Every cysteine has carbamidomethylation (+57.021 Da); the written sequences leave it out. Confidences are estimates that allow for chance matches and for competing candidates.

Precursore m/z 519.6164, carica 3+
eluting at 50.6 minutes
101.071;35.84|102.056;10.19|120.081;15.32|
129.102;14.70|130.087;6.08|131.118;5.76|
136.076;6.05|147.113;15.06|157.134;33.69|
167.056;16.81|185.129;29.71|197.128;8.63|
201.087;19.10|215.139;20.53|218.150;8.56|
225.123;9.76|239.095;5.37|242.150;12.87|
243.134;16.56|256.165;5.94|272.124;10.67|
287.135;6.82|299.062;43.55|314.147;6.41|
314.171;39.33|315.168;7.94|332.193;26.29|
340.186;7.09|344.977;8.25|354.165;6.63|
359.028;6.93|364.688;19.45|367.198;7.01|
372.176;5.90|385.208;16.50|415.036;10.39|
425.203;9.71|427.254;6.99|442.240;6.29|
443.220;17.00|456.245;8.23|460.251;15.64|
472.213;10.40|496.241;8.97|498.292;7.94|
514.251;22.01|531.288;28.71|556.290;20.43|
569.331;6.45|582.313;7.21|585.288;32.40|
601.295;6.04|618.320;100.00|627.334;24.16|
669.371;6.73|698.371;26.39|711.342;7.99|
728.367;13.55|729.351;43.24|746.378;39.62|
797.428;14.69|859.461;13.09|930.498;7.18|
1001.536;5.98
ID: IAELEAALQSAQNAK
Reliability: 99%
Precursor mass error: +4.4 ppm; Matched intensity: 71%; Source protein: Major antigen-like (LOC116302485, A0A6P8ILG1); Position in protein: 2206-2220; Residues whose order the peaks leave open: I1-A2
Matched peaks:
ion	m/z
y6	618.320
y7-17	729.351
y7	746.378
b3	314.171
Q immonium	101.071
a2	157.134
b2	185.129
y5	531.288
b7	698.371
y3	332.193
b6	627.334
int EL-28	215.139
y7-18(2+)	364.688
int AE	201.087
y4-17	443.220
int EL	243.134
int LEAA	385.208
y4	460.251
y1	147.113
y1-18	129.102
y7-18	728.367
y8	859.461
int LQ	242.150
int EAA	272.124
E immonium	102.056
int EL-18	225.123
y2	218.150
y3-17	315.168
y9	930.498
b4	427.254
int QSA	287.135
int ELE-18	354.165
int AQN	314.147
y4-18	442.240
y1-17	130.087
y6-17	601.295
y10	1001.536
int AAL	256.165
int ELE	372.176

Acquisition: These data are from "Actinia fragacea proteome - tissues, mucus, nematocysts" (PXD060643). The sample was obtained from Actinia fragacea. Experimental condition: extract: SDT buffer protein extract, trypsin digest. The sample was digested using trypsin. For these measurements the instrument was Q Exactive HF and fragmentation was done by HCD.